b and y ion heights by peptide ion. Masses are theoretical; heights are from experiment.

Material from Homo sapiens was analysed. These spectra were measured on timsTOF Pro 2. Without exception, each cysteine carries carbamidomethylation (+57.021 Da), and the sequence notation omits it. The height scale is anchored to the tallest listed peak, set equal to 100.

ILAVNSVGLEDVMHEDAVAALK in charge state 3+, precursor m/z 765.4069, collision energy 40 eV
227.1754 71 b2
298.2125 44 b3
572.3766 73 y6
649.8241 26 y12++
687.4036 40 y7
714.3454 54 y13++
799.3981 85 y15++
816.4462 80 y8
892.4484 99 y17++
946.9747 100 b18++
949.4698 75 y18++
999.0040 84 y19++
1034.5226 84 y20++
1074.5540 48 b21++
1111.5994 56 b11
1427.6835 69 y13

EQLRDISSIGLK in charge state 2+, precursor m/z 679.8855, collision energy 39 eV
317.2183 62 y3
430.3024 100 y4
604.3665 6 y6
642.3206 45 b5
717.4505 34 y7
842.4366 51 b7
929.4687 20 b8
1042.5527 53 b9
1099.5742 64 b10
1212.6583 32 b11

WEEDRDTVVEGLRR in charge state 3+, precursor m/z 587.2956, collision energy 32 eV
331.2201 49 y2
414.7561 91 y7++
444.3041 68 y3
465.2800 92 y8++
466.6909 100 b7++
501.3256 55 y4
522.7935 58 y9++
560.1987 75 b4
565.7593 76 b9++
630.3682 57 y5
658.3575 81 y11++
716.2998 8 b5
722.8788 55 y12++
729.4366 75 y6
787.4001 66 y13++
793.3839 81 b13++
831.3268 40 b6
929.5527 55 y8
932.3745 28 b7
1031.4429 54 b8
1259.5538 27 b10

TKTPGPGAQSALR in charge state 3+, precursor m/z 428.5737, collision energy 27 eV
230.1499 14 b2
288.2030 29 y2
320.1767 27 b7++
331.1976 15 b3
355.6952 27 b8++
359.2401 26 y3
400.2247 29 y8++
428.2504 15 b4
428.7354 16 y9++
446.2722 91 y4
477.2618 50 y10++
485.2718 28 b5
527.7856 42 y11++
574.3307 49 y5
591.8331 32 y12++
639.3461 19 b7
645.3679 69 y6
702.3893 100 y7
710.3832 27 b8
799.4421 22 y8
838.4418 14 b9
856.4636 29 y9
953.5163 14 y10

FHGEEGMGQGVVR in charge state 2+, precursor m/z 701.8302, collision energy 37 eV
285.1346 63 b2
342.1561 100 b3
471.1987 69 b4
600.2413 35 b5
615.3573 23 y6
657.2627 68 b6
746.3978 59 y7
788.3032 39 b7
803.4193 64 y8
845.3246 60 b8
932.4619 35 y9
973.3832 14 b9
1061.5044 45 y10
1118.5259 63 y11

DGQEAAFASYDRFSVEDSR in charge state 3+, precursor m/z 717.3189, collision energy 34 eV
262.1510 43 y2
301.1143 36 b3
377.1779 29 y3
430.1569 51 b4
498.2489 54 y8++
501.1940 32 b5
572.2311 33 b6
637.2940 42 y10++
656.2836 36 b12++
680.8101 43 y11++
716.3286 57 y12++
719.2995 22 b7
789.8628 48 y13++
790.3366 38 b8
825.3813 100 y14++
839.3893 13 y7
860.8999 55 y15++
877.3687 5 b9
925.4212 78 y16++
989.4505 67 y17++